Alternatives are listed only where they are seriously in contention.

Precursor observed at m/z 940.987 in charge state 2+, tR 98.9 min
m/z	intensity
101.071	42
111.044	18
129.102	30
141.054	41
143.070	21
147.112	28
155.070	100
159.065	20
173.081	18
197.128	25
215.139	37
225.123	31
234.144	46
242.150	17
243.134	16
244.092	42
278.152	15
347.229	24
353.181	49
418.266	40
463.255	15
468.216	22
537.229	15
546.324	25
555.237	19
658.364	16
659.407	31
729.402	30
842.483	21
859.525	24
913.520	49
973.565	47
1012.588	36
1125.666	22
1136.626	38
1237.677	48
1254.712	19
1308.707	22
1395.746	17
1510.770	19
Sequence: ELQDSATYNSLLQALSK
Probability correct: 99%
Modifications: none; Matched intensity: 58%; Cleavages seen: 14 of 16; Protein: Dynein regulatory complex protein 9 (IQCG, Q9H095); Protein positions: 185-201; Species: Homo sapiens; Order not fixed by the main ion series: E1-L2, S10-L11
Explained peaks: 147.112 [y1], 234.144 [y2], 347.229 [y3], 418.266 [y4], 546.324 [y5], 659.407 [y6], 859.525 [y8], 973.565 [y9], 1136.626 [y10], 1237.677 [y11], 1308.707 [y12], 1395.746 [y13], 1510.770 [y14], 243.134 [b2], 129.102 [y1-H2O], 225.123 [b2-H2O], 353.181 [b3-H2O], 555.237 [b5-H2O], 215.139 [a2], 242.150 [int LQ], 244.092 [int QD], 101.071 [imm(Q)]

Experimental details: The biological material was derived from Homo sapiens. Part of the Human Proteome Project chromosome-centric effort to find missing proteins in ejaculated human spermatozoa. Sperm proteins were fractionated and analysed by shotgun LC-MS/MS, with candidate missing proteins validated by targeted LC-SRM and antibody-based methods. Conditions of this sample: material: ejaculated spermatozoa. For digestion, trypsin was used. Which fragmentation method? HCD.